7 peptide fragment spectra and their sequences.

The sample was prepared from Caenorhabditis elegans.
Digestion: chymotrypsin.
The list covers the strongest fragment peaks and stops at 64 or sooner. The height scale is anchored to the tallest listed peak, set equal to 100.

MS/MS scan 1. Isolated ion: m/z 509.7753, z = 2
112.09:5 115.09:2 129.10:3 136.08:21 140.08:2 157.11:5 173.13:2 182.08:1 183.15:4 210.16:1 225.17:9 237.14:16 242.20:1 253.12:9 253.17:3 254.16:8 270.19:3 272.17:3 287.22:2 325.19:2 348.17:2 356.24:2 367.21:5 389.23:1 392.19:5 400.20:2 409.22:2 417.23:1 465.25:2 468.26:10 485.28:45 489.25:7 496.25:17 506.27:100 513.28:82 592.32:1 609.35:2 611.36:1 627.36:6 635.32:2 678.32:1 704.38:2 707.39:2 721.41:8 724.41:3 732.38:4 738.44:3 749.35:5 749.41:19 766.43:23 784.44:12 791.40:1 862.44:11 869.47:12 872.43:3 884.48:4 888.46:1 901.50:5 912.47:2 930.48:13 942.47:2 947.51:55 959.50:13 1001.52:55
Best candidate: RLNEPRYA
Match confidence: 99%
Also possible: n/a
Precursor mass error: +0.5 ppm
Intensity explained: 58%
Bond coverage: 7 of 7
Fragment annotation: [(506.27, "y4"), (513.28, "b4"), (485.28, "a4"), (766.43, "b6"), (136.08, "imm(Y)"), (749.41, "b6-17"), (496.25, "b4-17"), (862.44, "y7"), (253.12, "y2"), (254.16, "int. PR"), (489.25, "y4-17"), (367.21, "b3-17"), (392.19, "y3-17"), (112.09, "imm(R-17)"), (738.44, "a6"), (253.17, "b2-17"), (270.19, "b2"), (635.32, "y5"), (912.47, "b7-17"), (465.25, "b7(2+)"), (356.24, "a3"), (409.22, "y3"), (242.20, "a2"), (592.32, "b5-18"), (417.23, "int. PRY")]

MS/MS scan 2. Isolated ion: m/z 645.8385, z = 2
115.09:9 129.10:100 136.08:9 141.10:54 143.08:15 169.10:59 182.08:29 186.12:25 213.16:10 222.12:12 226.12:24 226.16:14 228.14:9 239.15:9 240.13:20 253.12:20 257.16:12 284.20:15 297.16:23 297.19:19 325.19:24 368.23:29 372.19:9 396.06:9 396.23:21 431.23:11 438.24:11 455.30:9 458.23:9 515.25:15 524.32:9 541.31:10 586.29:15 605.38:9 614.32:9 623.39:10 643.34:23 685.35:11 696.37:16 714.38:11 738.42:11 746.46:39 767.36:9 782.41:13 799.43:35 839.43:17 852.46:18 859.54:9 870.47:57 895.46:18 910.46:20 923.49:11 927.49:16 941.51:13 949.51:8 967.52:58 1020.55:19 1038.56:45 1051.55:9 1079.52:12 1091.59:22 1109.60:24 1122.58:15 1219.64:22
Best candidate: APAGVKVDDGKAY
Match confidence: 99%
Also possible: n/a
Precursor mass error: +0.7 ppm
Intensity explained: 48%
Bond coverage: 12 of 12
Fragment annotation: [(169.10, "b2"), (141.10, "a2"), (1038.56, "b11"), (182.08, "y1"), (368.23, "a5"), (1109.60, "b12"), (325.19, "int. PAGV"), (226.12, "int. PAG"), (297.16, "b4"), (1219.64, "y12"), (1091.59, "b12-18"), (396.23, "b5"), (910.46, "b10"), (240.13, "b3"), (253.12, "y2"), (1020.55, "b11-18"), (895.46, "y8"), (1122.58, "y11"), (257.16, "int. GKA"), (222.12, "b3-18"), (738.42, "b8"), (438.24, "y4"), (623.39, "b7"), (767.36, "y7"), (136.08, "imm(Y)"), (1051.55, "y10"), (605.38, "b7-18"), (524.32, "b6"), (372.19, "int. DGKA"), (458.23, "int. KVDD"), (228.14, "int. AGV")]

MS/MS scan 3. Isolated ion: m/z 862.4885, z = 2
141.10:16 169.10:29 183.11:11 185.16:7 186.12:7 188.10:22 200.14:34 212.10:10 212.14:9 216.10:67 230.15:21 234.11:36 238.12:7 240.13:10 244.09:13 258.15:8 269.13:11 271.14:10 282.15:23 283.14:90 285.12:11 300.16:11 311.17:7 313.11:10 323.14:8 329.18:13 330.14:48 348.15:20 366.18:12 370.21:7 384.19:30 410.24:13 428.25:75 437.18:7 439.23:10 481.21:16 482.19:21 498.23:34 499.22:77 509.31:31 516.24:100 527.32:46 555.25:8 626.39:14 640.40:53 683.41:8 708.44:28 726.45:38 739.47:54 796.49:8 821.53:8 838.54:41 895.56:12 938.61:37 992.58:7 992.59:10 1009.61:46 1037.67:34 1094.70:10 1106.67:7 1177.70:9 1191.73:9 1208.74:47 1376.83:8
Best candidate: AKPTTKVIVVGNPANTN
Match confidence: 99%
Also possible: n/a
Precursor mass error: -0.2 ppm
Intensity explained: 70%
Bond coverage: 8 of 16
Fragment annotation: [(516.24, "y5"), (283.14, "int. NPA"), (499.22, "y5-17"), (428.25, "int. KPTT"), (216.10, "y2-18"), (640.40, "int. PTTKVI"), (330.14, "y3-18"), (1208.74, "b12"), (527.32, "int. PTTKV"), (726.45, "b7"), (938.61, "b9"), (234.11, "y2"), (498.23, "y5-18"), (1037.67, "b10"), (200.14, "b2"), (384.19, "int. PANT"), (169.10, "int. PA"), (708.44, "b7-18"), (282.15, "int. PTT-18"), (230.15, "int. TK"), (348.15, "y3"), (141.10, "int. PA-28"), (269.13, "int. GNP"), (183.11, "b2-17"), (300.16, "int. PTT"), (1094.70, "b11"), (212.10, "int. NP"), (271.14, "int. VGN"), (212.14, "int. TK-18"), (1376.83, "b14"), (821.53, "b8-18"), (370.21, "int. VVGN")]

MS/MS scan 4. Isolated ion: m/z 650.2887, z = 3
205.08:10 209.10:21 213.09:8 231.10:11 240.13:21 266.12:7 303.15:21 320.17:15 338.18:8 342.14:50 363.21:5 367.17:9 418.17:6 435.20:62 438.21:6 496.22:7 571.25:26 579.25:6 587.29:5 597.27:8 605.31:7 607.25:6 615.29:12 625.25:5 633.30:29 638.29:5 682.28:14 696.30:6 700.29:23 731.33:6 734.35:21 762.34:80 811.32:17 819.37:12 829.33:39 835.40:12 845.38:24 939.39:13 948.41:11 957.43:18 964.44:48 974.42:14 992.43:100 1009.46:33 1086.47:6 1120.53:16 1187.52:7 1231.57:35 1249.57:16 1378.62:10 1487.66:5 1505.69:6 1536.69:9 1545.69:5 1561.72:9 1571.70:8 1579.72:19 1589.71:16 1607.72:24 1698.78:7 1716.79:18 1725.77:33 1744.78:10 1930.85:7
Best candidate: YRDPTETEKEETGAHAD
Match confidence: 99%
Also possible: n/a
Precursor mass error: -0.2 ppm
Intensity explained: 78%
Bond coverage: 12 of 16
Fragment annotation: [(992.43, "b8"), (762.34, "b6"), (435.20, "b3"), (342.14, "y3"), (964.44, "a8"), (829.33, "y8"), (1231.57, "b10-18"), (633.30, "b5"), (571.25, "y6"), (845.38, "b7-18"), (1607.72, "b14"), (700.29, "y7"), (209.10, "int. AH"), (303.15, "b2-17"), (734.35, "a6"), (1579.72, "a14"), (1716.79, "a15"), (957.43, "y9"), (811.32, "y8-18"), (1249.57, "b10"), (1589.71, "b14-18"), (1120.53, "b9"), (320.17, "b2"), (682.28, "y7-18"), (974.42, "b8-18"), (615.29, "b5-18"), (231.10, "int. TE"), (1378.62, "b11"), (205.08, "y2"), (1744.78, "b15"), (367.17, "int. TGAH"), (1536.69, "b13"), (213.09, "int. DP"), (266.12, "int. GAH"), (605.31, "a5"), (1187.52, "y11"), (418.17, "b3-17"), (1086.47, "y10"), (731.33, "b12-18(2+)")]

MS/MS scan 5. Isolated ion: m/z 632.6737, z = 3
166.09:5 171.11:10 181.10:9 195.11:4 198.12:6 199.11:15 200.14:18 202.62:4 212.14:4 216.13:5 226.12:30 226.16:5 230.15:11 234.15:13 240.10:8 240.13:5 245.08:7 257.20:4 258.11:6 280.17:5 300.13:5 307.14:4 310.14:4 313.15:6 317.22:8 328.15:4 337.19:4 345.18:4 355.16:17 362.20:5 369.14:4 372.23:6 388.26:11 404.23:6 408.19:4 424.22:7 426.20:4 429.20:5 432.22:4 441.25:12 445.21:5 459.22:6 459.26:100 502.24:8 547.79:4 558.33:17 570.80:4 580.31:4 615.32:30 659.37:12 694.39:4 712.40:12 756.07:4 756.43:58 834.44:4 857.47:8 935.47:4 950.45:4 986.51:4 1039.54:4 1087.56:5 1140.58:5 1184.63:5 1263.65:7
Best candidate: TKKPQEPTETPTVPQSK
Match confidence: 99%
Also possible: n/a
Precursor mass error: -0.4 ppm
Intensity explained: 68%
Bond coverage: 11 of 16
Fragment annotation: [(459.26, "y4"), (756.43, "y7"), (226.12, "int. PQ"), (558.33, "y5"), (355.16, "int. PQE"), (199.11, "int. PT"), (234.15, "y2"), (441.25, "y4-18"), (659.37, "y6"), (712.40, "b6"), (230.15, "b2"), (171.11, "b3-17(2+)"), (181.10, "int. PT-18"), (240.10, "int. QE-18"), (857.47, "y8"), (313.15, "int. PQS"), (258.11, "int. QE"), (198.12, "int. PQ-28"), (216.13, "y2-18"), (1140.58, "b10"), (1184.63, "y11"), (1087.56, "y10"), (362.20, "y3"), (226.16, "int. KP"), (429.20, "int. PTET"), (986.51, "y9"), (212.14, "b2-18"), (694.39, "b6-18"), (345.18, "y3-17"), (570.80, "b10(2+)"), (310.14, "int. EPT-18"), (257.20, "int. KK"), (1039.54, "b9"), (328.15, "int. EPT")]

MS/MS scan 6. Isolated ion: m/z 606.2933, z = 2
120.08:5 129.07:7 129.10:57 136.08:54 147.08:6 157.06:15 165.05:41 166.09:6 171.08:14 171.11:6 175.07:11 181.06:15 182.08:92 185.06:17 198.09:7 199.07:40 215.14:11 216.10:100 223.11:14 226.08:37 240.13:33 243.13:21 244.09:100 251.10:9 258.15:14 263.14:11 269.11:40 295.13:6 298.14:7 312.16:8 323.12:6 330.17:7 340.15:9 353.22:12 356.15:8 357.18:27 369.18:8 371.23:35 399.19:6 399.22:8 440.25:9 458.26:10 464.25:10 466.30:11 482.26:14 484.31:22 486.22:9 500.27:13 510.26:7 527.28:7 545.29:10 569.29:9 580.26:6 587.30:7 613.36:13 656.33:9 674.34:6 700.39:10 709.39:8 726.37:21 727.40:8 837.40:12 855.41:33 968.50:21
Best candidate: NEIEKIESSY
Match confidence: 99%
Also possible: n/a
Precursor mass error: +0.2 ppm
Intensity explained: 67%
Bond coverage: 7 of 9
Fragment annotation: [(244.09, "b2"), (216.10, "a2"), (182.08, "y1"), (136.08, "imm(Y)"), (269.11, "y2"), (226.08, "b2-18"), (371.23, "int. IEK"), (240.13, "int. EK-18"), (855.41, "y7"), (357.18, "b3"), (484.31, "int. IEKI"), (243.13, "int. EI"), (726.37, "y6"), (968.50, "y8"), (157.06, "int. SS-18"), (258.15, "int. EK"), (500.27, "int. EIEK"), (353.22, "int. IEK-18"), (837.40, "y7-18"), (215.14, "int. EI-28"), (175.07, "int. SS"), (458.26, "int. KIES"), (340.15, "b3-17"), (251.10, "y2-18"), (486.22, "b4"), (709.39, "b6-18"), (727.40, "b6"), (312.16, "int. IES-18"), (356.15, "y3"), (330.17, "int. IES"), (580.26, "y5-18"), (147.08, "int. SS-28")]

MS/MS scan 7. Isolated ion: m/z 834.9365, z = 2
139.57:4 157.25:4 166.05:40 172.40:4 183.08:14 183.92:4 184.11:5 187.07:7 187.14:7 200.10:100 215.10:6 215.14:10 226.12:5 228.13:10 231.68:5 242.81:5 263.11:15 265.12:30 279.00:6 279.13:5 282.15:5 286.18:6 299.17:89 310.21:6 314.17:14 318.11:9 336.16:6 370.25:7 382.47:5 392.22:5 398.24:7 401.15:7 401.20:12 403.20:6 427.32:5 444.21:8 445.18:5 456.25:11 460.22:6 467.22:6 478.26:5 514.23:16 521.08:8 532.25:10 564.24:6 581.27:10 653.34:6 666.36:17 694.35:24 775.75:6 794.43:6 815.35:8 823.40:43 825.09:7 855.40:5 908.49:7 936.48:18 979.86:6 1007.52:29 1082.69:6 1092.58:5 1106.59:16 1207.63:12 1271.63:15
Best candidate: AQVVPPGSQNIEIAVM[Oxidation]
Match confidence: 90%
Also possible: n/a
Precursor mass error: +1.9 ppm
Intensity explained: 44%
Bond coverage: 6 of 15
Fragment annotation: [(200.10, "b2"), (299.17, "b3"), (166.05, "y1"), (265.12, "y2"), (1271.63, "y12"), (314.17, "int. EIA"), (183.08, "b2-17"), (1207.63, "y12-64"), (581.27, "int. PPGSQN"), (398.24, "b4"), (370.25, "a4"), (467.22, "int. PPGSQ"), (336.16, "y3"), (282.15, "b3-17")]